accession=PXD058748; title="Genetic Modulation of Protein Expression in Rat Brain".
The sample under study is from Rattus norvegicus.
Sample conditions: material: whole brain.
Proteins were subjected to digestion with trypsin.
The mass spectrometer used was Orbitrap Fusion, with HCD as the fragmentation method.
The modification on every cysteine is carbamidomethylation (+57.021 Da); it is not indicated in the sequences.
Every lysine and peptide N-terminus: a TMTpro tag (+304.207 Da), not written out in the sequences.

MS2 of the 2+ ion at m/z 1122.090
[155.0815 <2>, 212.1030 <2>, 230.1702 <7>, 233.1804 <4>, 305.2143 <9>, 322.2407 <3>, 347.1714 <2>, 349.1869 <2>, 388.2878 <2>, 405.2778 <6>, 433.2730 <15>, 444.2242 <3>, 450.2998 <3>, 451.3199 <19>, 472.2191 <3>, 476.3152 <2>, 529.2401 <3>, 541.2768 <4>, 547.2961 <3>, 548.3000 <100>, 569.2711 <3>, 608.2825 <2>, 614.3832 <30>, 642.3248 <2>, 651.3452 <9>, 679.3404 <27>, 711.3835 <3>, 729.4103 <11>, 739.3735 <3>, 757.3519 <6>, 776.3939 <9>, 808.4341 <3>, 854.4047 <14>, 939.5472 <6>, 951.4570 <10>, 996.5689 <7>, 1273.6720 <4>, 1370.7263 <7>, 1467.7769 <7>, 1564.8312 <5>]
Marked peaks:
| m/z | ion |
|---|---|
| 451.3199 | y1 +K |
| 614.3832 | y2 +Y |
| 729.4103 | y3 +D |
| 939.5472 | y5 +PI |
| 996.5689 | y6 +G |
| 1273.6720 | y9 +GGY |
| 1370.7263 | y10 +P |
| 1467.7769 | y11 +P |
| 1564.8312 | y12 +P |
| 433.2730 | b1 +Q |
| 548.3000 | b2 +D |
| 679.3404 | b3 +M |
| 776.3939 | b4 +P |
| 405.2778 | a1 |
| 651.3452 | a3 |
| 155.0815 | int. PG |
| 212.1030 | int. PGG |
| 349.1869 | int. PPPG |
| 472.2191 | int. PPGGY |
| 529.2401 | int. PPGGYG |
| 569.2711 | int. PPPGGY |
| 305.2143 | tag ion |
Matches:
#1 QDMPPPGGYGPIDYK - near certain, 99%
PTMs: only the fixed ones
Elemental formula: C90[13C]14H157N19[15N]4O29S
Monoisotopic mass: 2242.1589 Da
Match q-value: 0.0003
Precursor neutral mass: 2242.165 Da
Residues whose order the peaks leave open: G7-Y9, P11-I12